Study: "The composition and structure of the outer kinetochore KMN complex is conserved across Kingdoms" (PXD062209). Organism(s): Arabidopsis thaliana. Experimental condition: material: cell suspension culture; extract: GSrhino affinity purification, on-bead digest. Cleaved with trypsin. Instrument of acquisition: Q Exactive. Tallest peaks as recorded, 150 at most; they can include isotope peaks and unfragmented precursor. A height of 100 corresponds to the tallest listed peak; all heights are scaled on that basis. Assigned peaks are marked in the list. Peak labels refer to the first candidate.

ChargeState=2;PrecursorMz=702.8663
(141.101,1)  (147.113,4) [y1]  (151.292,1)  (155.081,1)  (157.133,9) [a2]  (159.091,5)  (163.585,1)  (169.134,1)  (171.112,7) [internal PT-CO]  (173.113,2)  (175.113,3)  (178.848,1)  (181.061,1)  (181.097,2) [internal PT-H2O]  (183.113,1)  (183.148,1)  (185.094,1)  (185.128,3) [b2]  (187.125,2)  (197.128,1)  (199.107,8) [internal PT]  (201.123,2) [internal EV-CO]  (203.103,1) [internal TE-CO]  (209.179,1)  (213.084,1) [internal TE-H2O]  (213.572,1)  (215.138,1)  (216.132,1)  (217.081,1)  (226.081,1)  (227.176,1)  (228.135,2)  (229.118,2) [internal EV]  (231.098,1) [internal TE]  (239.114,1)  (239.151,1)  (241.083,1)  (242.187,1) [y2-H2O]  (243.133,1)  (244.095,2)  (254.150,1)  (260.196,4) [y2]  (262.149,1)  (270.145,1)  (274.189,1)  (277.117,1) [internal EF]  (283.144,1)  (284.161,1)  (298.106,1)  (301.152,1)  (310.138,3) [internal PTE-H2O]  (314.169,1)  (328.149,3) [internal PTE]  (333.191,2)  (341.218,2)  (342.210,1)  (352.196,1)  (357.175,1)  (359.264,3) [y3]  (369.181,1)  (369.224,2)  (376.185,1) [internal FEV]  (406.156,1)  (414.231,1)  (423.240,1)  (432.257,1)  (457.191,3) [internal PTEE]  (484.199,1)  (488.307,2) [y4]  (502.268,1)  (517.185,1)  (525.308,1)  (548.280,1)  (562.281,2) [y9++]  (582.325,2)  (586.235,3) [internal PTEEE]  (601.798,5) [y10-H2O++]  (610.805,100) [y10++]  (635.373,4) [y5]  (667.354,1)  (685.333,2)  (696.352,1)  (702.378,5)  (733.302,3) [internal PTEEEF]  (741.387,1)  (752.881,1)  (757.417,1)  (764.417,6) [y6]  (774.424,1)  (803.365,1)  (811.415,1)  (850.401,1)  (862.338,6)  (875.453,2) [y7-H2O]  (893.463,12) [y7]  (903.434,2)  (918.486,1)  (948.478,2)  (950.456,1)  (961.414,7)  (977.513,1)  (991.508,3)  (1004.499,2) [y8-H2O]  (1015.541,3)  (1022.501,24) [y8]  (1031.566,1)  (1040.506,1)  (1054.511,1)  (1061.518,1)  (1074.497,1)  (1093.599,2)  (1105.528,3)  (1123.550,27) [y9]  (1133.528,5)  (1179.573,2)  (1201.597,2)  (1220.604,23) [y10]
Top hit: ALPTEEEFEVLK
Confidence: high, 99%
Elemental formula: C64H101N13O22 | Mass error: -0.3 ppm | Share of listed intensity explained: 70% | Cleavages seen: 10 of 11 | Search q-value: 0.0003 | Measured neutral mass: 1403.718 Da | Stretches of unproven order: A1-L2